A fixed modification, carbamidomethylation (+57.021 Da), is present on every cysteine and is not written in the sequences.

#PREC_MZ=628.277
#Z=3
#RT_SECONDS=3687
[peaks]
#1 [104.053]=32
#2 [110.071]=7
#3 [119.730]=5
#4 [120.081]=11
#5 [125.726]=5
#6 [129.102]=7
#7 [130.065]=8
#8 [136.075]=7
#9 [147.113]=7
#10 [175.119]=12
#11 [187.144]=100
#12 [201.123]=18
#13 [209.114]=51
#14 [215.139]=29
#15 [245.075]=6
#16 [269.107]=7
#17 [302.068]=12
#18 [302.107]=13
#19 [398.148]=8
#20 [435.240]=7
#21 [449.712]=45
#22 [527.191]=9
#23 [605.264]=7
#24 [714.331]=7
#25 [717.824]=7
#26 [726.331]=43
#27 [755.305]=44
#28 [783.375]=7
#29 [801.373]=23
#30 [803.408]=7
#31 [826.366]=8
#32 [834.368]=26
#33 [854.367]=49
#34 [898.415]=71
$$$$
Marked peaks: M immonium (104.053) | H immonium (110.071) | y1-H2O (129.102) | Y immonium (136.075) | y1 (147.113) | b2 (269.107) | b3 (398.148) | y8²⁺ (449.712) | b4 (527.191) | y6 (714.331) | b6 (755.305) | b7 (854.367) | y8 (898.415)
Sequence: MHEELDVMPSSTSYEK
Probability correct: 0.99
Theoretical neutral mass: 1881.8125 Da
Precursor neutral mass: 1881.809 Da
Stretches of unproven order: M1-H2, L5-D6, P9-S10, S11-E15

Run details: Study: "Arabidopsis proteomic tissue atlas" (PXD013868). Sample origin: Arabidopsis thaliana. Digestion: trypsin. Acquired on Q Exactive HF with HCD.